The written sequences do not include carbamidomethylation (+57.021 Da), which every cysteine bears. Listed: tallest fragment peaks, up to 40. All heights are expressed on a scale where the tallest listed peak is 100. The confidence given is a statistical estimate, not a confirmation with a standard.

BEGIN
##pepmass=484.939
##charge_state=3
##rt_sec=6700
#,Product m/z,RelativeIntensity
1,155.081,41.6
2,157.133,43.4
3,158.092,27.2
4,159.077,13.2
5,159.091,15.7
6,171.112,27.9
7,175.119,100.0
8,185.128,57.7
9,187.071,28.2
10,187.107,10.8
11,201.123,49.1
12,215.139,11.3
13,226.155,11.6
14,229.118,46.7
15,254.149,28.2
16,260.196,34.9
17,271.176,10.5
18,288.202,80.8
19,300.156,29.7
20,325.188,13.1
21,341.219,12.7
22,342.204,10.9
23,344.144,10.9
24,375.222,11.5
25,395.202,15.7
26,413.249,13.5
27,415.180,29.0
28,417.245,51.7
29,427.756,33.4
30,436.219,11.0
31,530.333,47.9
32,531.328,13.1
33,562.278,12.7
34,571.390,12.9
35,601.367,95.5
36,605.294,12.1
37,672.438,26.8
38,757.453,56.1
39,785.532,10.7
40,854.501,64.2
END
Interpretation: ADLDLAPGVALELR (99%)
PTMs: none
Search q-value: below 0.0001
Taxon: Ruegeria pomeroyi
Observed mass: 1451.795 Da
Residues whose order the peaks leave open: A1-D2, L5-A6, G8-V9
Identified fragments:
y1	175.12
y2	288.20
y3	417.25
y4	530.33
y5	601.37
y7	757.45
y8	854.50
y8 2+	427.76
b2	187.07
b3	300.16
b4	415.18
y1-NH3	158.09
y2-NH3	271.18
y6-NH3 2+	342.20
a2	159.08
int(PG)	155.08
int(LA-CO)	157.13
int(VA)	171.11
int(LA)	185.13
int(DL-CO)	201.12
int(DL)	229.12
int(PGV)	254.15
int(APGV)	325.19
int(GVAL)	341.22
int(DLD)	344.14

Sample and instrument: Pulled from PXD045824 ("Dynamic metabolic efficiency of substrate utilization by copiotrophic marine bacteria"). Organisms in this study: Alteromonas macleodii and Ruegeria pomeroyi DSS-3. Peptides were generated by digestion with trypsin. Instrument of acquisition: Orbitrap Fusion.